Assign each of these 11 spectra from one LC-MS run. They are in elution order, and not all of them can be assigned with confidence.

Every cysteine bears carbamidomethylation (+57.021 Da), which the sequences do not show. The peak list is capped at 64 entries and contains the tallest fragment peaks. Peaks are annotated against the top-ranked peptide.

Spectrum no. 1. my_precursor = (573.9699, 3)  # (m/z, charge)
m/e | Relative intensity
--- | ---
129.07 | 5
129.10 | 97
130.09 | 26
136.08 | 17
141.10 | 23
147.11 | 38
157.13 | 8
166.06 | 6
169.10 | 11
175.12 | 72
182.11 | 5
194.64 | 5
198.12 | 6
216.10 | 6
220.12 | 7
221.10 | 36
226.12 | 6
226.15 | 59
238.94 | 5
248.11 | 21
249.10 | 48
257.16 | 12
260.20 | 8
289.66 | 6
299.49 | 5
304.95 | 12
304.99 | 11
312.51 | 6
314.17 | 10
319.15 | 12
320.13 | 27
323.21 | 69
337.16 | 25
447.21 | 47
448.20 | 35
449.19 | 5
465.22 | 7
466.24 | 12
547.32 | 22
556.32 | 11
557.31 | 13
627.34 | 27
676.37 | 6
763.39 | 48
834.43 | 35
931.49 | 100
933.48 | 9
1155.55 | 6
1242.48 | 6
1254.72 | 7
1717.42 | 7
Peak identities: 141.10 (PA-CO internal); 169.10 (PA internal); 175.12 (y1); 198.12 (QP-CO internal); 226.12 (QP internal); 226.15 (PK internal); 248.11 (b2-H2O); 249.10 (b2-NH3); 257.16 (y2-NH3); 319.15 (b3-H2O); 320.13 (b3-NH3); 323.21 (PPK internal); 337.16 (b3); 447.21 (b4-H2O); 448.20 (b4-NH3); 465.22 (b4); 547.32 (y5); 627.34 (y12^2); 763.39 (y7); 834.43 (y8); 931.49 (y9)
Proposed peptide: QHAQPPKPASESSVVR at M+2
Confidence: very strong, 99%
Alternative assignments: none in contention
Cleavages seen: 7 of 15
Taxon: Mus musculus

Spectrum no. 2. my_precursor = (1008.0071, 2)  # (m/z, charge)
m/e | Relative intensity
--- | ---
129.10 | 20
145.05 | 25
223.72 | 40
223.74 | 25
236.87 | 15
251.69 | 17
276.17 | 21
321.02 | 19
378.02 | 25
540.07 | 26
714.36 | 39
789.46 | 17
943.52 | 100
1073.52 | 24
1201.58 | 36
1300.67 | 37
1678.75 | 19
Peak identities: 129.10 (y1-H2O); 276.17 (b2); 714.36 (b6); 1073.52 (y9); 1201.58 (y11); 1300.67 (y12)
Proposed peptide: FKSDHVVGAGNPEREPFK at M+1
Confidence: weak, 60%
Alternative assignments: something unlisted (weak, 40%)

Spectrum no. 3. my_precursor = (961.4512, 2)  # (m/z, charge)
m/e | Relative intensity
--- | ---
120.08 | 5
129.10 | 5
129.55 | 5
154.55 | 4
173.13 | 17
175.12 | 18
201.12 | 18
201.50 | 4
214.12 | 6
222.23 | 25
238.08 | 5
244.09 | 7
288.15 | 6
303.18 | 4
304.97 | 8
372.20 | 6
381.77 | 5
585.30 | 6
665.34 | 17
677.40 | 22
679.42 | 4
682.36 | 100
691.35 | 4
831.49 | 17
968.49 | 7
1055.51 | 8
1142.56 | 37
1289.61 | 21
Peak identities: 120.08 (imm. F); 173.13 (a2); 175.12 (y1); 201.12 (b2); 244.09 (DQ internal); 288.15 (b3); 303.18 (y2); 585.30 (y5); 665.34 (y6-NH3); 682.36 (y6); 968.49 (y9); 1055.51 (y10); 1142.56 (y11); 1289.61 (y12)
Proposed peptide: SLSTDQFSSGTQPPNAQR at M+1
Confidence: very strong, 99%
Alternative assignments: none in contention
Cleavages seen: 10 of 17
Taxon: Mus musculus

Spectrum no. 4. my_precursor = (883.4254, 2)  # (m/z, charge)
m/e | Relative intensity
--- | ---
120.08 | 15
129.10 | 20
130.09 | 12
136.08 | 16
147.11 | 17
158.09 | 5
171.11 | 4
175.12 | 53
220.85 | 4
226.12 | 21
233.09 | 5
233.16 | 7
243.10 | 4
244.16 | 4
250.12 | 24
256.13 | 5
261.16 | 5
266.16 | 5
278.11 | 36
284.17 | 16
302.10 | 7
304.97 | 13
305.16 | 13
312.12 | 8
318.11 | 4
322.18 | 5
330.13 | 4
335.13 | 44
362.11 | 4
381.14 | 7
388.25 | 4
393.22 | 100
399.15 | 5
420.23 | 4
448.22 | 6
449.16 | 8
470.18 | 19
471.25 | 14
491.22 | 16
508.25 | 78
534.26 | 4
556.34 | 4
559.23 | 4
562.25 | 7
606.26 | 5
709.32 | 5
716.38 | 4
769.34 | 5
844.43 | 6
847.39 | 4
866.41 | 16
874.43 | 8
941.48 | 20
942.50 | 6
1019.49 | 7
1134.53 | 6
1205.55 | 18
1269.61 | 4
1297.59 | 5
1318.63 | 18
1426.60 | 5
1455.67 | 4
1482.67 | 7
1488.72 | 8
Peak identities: 129.10 (y1-H2O); 130.09 (y1-NH3); 136.08 (imm. Y); 147.11 (y1); 250.12 (a2); 266.16 (y2-H2O); 278.11 (b2); 284.17 (y2); 318.11 (b3-NH3); 335.13 (b3); 381.14 (TE(+21.98)Q internal); 448.22 (b4); 847.39 (y7); 874.43 (parent-H2O^2); 1019.49 (y9); 1134.53 (y10); 1205.55 (y11); 1269.61 (a12); 1297.59 (b12); 1318.63 (y12); 1482.67 (b14); 1488.72 (y14)
Proposed peptide: NYGILADATEQVGQHK, carrying a sodium ion in place of a proton (+21.982 Da) at an undetermined site
Confidence: strong, 90%
Alternative assignments: none in contention
Taxon: Mus musculus

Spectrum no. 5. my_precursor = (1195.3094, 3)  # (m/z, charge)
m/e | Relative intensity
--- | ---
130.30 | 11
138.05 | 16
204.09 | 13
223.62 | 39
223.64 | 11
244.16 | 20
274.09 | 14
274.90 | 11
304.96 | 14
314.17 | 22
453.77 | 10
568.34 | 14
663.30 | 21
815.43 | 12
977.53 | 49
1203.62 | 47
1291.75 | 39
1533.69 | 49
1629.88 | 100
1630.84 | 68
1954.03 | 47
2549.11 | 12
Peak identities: nothing assigned
Proposed peptide: unidentified

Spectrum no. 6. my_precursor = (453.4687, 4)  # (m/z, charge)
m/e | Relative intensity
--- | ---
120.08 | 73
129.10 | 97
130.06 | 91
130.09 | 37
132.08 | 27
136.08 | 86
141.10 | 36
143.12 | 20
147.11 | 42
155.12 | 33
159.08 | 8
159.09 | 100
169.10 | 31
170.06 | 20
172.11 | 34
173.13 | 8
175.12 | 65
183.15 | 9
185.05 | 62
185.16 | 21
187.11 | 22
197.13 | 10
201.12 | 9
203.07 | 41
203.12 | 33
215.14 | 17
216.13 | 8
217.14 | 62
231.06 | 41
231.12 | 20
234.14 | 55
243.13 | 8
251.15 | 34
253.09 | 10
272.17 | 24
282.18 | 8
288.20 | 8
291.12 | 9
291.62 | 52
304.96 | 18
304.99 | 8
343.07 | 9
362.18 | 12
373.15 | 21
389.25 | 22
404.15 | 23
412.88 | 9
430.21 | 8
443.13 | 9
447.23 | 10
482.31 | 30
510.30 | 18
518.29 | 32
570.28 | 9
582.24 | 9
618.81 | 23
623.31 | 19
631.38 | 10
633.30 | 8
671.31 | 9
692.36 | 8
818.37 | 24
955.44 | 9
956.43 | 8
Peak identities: 120.08 (imm. F); 129.10 (y1-H2O); 130.09 (y1-NH3); 147.11 (y1); 203.07 (a2); 216.13 (y2-H2O); 231.06 (b2); 234.14 (y2); 282.18 (LPA internal); 412.88 (y11^3); 570.28 (b10^2); 618.81 (y11^2); 671.31 (b6); 818.37 (y7); 955.44 (y8)
Proposed peptide: DDVMLPALHFHQGDSK at M+1
Confidence: very strong, 99%
Alternative assignments: none in contention
Cleavages seen: 8 of 15
Taxon: Mus musculus

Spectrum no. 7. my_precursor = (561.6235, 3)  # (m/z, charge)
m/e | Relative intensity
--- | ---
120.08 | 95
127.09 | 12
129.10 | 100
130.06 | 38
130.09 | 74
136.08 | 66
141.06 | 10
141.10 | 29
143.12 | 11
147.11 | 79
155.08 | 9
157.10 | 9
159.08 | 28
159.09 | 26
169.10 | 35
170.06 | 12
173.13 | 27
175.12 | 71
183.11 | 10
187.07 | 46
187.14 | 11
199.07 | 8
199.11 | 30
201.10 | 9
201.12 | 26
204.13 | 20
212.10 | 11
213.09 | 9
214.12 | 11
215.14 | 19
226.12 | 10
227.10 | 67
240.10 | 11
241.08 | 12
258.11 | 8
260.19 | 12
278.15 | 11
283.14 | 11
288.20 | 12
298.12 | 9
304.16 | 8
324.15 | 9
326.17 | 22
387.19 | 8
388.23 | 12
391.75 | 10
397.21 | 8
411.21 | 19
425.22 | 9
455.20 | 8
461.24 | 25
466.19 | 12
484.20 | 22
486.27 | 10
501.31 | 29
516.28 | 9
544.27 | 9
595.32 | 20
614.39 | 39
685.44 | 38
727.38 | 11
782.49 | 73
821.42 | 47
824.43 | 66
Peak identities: 175.12 (y1); 240.10 (b2-H2O); 241.08 (b2-NH3); 258.11 (b2); 324.15 (PEP internal); 388.23 (y3); 391.75 (y7^2); 455.20 (PEPM internal); 466.19 (b4-H2O); 484.20 (b4); 501.31 (y4); 614.39 (y5); 685.44 (y6); 782.49 (y7)
Proposed peptide: QEPEPMSTPALLNVR at M+1
Confidence: very strong, 99%
Alternative assignments: none in contention
Cleavages seen: 8 of 14
Taxon: Mus musculus

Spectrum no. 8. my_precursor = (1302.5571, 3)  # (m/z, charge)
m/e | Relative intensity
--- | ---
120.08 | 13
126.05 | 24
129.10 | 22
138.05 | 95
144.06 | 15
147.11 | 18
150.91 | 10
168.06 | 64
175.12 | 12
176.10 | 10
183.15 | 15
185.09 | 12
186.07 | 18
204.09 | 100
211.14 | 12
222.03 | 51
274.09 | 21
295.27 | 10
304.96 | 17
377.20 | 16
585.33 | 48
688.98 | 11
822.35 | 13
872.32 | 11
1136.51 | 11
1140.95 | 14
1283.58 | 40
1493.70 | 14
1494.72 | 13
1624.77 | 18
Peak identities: 120.08 (imm. F); 129.10 (y1-H2O); 147.11 (y1); 377.20 (y3); 822.35 (b6); 1136.51 (b10); 1283.58 (b11); 1493.70 (b13); 1624.77 (b14)
Proposed peptide: TFSWYHGASVFPLMPSQDDKEDEDEDEELETEK at M+2
Confidence: weak, 55%
Alternative assignments: something unlisted (weak, 45%)

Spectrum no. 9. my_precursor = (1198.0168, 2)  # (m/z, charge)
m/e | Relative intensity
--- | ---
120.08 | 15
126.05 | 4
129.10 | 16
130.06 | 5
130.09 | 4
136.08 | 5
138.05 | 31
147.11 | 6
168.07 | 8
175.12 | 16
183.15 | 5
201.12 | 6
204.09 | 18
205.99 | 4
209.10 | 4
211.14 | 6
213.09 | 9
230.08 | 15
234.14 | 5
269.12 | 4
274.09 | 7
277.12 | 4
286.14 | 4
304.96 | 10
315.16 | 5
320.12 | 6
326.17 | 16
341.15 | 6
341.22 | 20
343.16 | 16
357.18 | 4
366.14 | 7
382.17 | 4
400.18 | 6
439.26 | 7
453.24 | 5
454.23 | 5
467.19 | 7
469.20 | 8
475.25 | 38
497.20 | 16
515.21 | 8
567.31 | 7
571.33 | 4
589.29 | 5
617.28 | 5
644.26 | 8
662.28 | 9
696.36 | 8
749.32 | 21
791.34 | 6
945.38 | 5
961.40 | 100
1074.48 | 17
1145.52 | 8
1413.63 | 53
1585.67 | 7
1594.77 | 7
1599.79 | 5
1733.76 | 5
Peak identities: 120.08 (imm. F); 129.10 (y1-H2O); 130.09 (y1-NH3); 147.11 (y1); 183.15 (LP-CO internal); 211.14 (LP internal); 213.09 (DP internal); 230.08 (b3); 234.14 (y2); 269.12 (PGN internal); 286.14 (LGD internal); 315.16 (a4); 320.12 (GDF internal); 326.17 (LPD internal); 343.16 (b4); 382.17 (b5-H2O); 400.18 (b5); 453.24 (PGNAL internal); 467.19 (GDFF internal); 475.25 (y5); 497.20 (b6-H2O); 515.21 (b6); 589.29 (y6); 644.26 (b7-H2O); 662.28 (b7); 749.32 (y7); 791.34 (b8-H2O); 961.40 (y9); 1074.48 (y10); 1145.52 (y11); 1413.63 (y14)
Proposed peptide: N(+0.98)GGLGDFFGDPGNALPDCNPSGSK at M+1
Confidence: strong, 90%
Alternative assignments: none in contention
Cleavages seen: 14 of 23
Taxon: Mus musculus

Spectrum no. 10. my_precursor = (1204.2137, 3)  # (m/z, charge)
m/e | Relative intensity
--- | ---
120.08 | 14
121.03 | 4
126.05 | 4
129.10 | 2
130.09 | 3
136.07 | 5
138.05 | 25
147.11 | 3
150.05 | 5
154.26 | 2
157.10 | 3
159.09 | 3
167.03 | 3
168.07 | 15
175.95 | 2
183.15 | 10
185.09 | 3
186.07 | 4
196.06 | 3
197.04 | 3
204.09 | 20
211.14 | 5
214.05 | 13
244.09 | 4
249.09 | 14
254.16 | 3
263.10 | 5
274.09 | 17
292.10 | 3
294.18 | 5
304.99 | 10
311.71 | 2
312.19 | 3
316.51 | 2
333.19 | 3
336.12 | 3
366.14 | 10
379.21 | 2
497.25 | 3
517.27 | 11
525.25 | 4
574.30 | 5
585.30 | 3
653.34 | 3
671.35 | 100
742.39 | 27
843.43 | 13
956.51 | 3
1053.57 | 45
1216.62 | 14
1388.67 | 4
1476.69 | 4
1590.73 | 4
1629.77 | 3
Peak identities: 120.08 (imm. F); 129.10 (y1-H2O); 130.09 (y1-NH3); 136.07 (imm. Y); 147.11 (y1); 159.09 (imm. W); 183.15 (PL-CO internal); 185.09 (b2-CH4SO); 211.14 (PL internal); 244.09 (NE internal); 249.09 (b2); 294.18 (PLT-H2O internal); 312.19 (PLT internal); 333.19 (y2); 336.12 (b3); 379.21 (IQH internal); 517.27 (y4); 525.25 (PGPSW internal); 574.30 (y5); 653.34 (y6-H2O); 671.35 (y6); 742.39 (y7); 843.43 (y8); 956.51 (y9); 1053.57 (y10); 1216.62 (y11); 1388.67 (y13); 1590.73 (y15)
Proposed peptide: TM(+15.99)SNSEIIQHLTEEFNEDSGDYPLTAPGPSWK at M+1
Confidence: strong, 85%
Alternative assignments: something unlisted (very weak, 15%)
Cleavages seen: 14 of 31
Taxon: Mus musculus

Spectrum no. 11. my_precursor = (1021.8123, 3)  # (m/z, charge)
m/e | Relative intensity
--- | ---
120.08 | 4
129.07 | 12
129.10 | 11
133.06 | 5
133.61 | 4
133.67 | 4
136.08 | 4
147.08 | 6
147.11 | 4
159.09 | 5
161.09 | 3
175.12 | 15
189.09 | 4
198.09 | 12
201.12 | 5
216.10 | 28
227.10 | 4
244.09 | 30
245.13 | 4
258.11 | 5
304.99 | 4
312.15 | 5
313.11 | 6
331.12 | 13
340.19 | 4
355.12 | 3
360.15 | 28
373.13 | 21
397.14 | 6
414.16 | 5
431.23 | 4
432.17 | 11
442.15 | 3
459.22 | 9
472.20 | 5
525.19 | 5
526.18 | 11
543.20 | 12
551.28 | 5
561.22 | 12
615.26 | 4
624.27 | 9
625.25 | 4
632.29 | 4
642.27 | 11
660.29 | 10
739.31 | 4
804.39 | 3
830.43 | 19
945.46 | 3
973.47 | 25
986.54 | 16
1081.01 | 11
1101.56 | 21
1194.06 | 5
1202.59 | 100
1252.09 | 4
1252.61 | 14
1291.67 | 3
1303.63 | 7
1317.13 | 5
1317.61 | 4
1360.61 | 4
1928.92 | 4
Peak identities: 120.08 (imm. F); 159.09 (imm. W); 161.09 (a2); 175.12 (y1); 189.09 (b2); 201.12 (SL internal); 216.10 (N(+0.98)Q-CO internal); 227.10 (PE internal); 244.09 (N(+0.98)Q internal); 245.13 (y2-NH3); 258.11 (QE internal); 312.15 (DVP internal); 313.11 (SN(+0.98)Q-H2O internal); 331.12 (SN(+0.98)Q internal); 340.19 (PEL internal); 355.12 (N(+0.98)QE-H2O internal); 360.15 (PFD internal); 373.13 (N(+0.98)QE internal); 414.16 (b4-H2O); 432.17 (b4); 459.22 (VPFD internal); 472.20 (N(+0.98)QEV internal); 543.20 (b5-H2O); 551.28 (y10^2); 561.22 (b5); 632.29 (a6); 642.27 (b6-H2O); 660.29 (b6); 739.31 (b7-H2O); 830.43 (y8); 973.47 (y17^2); 986.54 (y9); 1101.56 (y10); 1194.06 (y21-NH3^2); 1202.59 (y21^2); 1252.09 (y22^2); 1928.92 (y17-NH3)
Proposed peptide: TSN(+0.98)QEVPFDVPELWFGDDRPSLSPSSR
Confidence: moderate, 80%
Alternative assignments: TSNQ(+0.98)EVPFDVPELWFGDDRPSLSPSSR (very weak, 10%); something unlisted (very weak, 10%)
Taxon: Mus musculus

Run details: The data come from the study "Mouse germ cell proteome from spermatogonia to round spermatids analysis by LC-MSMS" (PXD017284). Sample: Mus musculus. enzyme=trypsin. Spectra from Q Exactive HF, fragmentation method HCD.